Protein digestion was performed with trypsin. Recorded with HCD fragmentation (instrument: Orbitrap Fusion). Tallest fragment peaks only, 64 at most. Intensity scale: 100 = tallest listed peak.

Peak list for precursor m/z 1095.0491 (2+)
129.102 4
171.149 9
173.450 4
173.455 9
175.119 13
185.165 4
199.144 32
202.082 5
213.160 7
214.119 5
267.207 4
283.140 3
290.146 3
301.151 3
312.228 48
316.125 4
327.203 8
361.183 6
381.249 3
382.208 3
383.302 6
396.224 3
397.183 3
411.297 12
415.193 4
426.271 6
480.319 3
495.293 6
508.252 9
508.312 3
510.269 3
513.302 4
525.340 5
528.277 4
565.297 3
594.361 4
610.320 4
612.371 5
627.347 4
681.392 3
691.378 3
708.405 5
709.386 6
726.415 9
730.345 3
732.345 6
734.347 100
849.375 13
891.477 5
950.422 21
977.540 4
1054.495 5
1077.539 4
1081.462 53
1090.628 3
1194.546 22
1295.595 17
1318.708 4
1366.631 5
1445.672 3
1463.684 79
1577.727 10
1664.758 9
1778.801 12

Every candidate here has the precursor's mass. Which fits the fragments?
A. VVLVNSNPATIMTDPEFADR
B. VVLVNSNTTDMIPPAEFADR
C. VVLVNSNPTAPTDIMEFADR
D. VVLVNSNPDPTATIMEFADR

A
Matched fragment ions of the b and y series: 22 for A, 15 for B, 17 for C and 16 for D.

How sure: 99%
Peak identities:
175.119,y(1)
290.146,y(2)
361.183,y(3)
508.252,y(4)
734.347,y(6)
849.375,y(7)
950.422,y(8)
1081.462,y(9)
1194.546,y(10)
1295.595,y(11)
1366.631,y(12)
1463.684,y(13)
732.345,y(13)^2
1577.727,y(14)
1664.758,y(15)
1778.801,y(16)
199.144,b(2)
312.228,b(3)
411.297,b(4)
525.340,b(5)
612.371,b(6)
726.415,b(7)
1445.672,y(13)-H2O
508.312,b(5)-NH3
594.361,b(6)-H2O
708.405,b(7)-H2O
709.386,b(7)-NH3
977.540,b(10)-H2O
1090.628,b(11)-H2O
171.149,a(2)
383.302,a(4)
185.165,int VL-CO
202.082,int NS
213.160,int VL
214.119,int VN
283.140,int NPA
301.151,int VNS
316.125,int NSN
327.203,int LVN
415.193,int VNSN
426.271,int VLVN